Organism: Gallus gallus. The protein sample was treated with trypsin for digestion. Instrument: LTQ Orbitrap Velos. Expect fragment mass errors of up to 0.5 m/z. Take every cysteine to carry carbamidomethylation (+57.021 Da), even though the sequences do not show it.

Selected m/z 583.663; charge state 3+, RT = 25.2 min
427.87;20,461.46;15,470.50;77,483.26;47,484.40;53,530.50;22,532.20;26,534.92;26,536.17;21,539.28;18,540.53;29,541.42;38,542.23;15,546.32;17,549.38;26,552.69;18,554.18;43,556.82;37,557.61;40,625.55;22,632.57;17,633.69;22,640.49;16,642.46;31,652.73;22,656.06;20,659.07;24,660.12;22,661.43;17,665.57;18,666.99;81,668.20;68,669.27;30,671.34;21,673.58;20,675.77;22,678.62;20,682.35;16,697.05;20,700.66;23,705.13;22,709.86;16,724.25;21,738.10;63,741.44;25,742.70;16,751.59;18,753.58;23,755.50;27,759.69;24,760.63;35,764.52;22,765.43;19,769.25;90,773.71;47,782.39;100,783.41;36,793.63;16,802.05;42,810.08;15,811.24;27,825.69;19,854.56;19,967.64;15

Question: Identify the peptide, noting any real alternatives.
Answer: VIKREDLINNAAHAGK
P(correct): 0.99

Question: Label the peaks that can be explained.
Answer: [(427.87, "b7^2"), (470.50, "y13^3"), (483.26, "y5"), (484.40, "b8^2"), (541.42, "b9^2"), (554.18, "y6"), (705.13, "y13^2"), (738.10, "b13^2"), (741.44, "b6"), (769.25, "y14^2"), (773.71, "b14^2"), (782.39, "y8"), (783.41, "y8 13C"), (802.05, "b15^2"), (825.69, "y15^2"), (854.56, "b7"), (967.64, "b8")]

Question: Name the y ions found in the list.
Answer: y5, y6, y8, y13, y14 and y15.

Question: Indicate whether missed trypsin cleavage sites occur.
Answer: 2 missed: after K3 and R4.

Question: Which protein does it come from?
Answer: 4-aminobutyrate aminotransferase, mitochondrial (ABAT, E1C8M8), residues 398 to 413.

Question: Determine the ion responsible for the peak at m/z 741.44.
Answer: The annotation at m/z 741.44 is b6, which stands for the first 6 residues (VIKRED), charge 1+.